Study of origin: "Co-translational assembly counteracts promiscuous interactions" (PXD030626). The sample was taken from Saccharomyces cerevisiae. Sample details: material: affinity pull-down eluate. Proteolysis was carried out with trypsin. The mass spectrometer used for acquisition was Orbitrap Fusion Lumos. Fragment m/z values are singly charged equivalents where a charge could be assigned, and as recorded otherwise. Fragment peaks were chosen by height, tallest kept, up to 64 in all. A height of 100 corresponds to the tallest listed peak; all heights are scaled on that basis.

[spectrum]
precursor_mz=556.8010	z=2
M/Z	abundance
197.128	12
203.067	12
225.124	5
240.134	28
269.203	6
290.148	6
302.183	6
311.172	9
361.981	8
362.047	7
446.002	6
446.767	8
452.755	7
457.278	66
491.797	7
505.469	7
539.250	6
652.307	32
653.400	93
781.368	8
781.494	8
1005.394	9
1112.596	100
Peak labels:
y5	457.278
y7 +PV	653.400
y8 +K	781.494
b2 +SD	203.067
y9-H2O++	446.767
b5-H2O	539.250
precursor	1112.596
internal-PV	197.128
internal-VPGG	311.172
Likeliest peptide: SDEKPVPGGVK (confidence 90%)
Calculated mass: 1111.5873 Da
Explained intensity: 69%
Bonds covered: 4 of 10
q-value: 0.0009
Source protein: UBP3-associated protein BRE5 (BRE5, P53741)
Location: 301-311
Measured neutral mass: 1111.587 Da
Order not fixed by the main ion series: S1-D2, P5-V6, P7-K11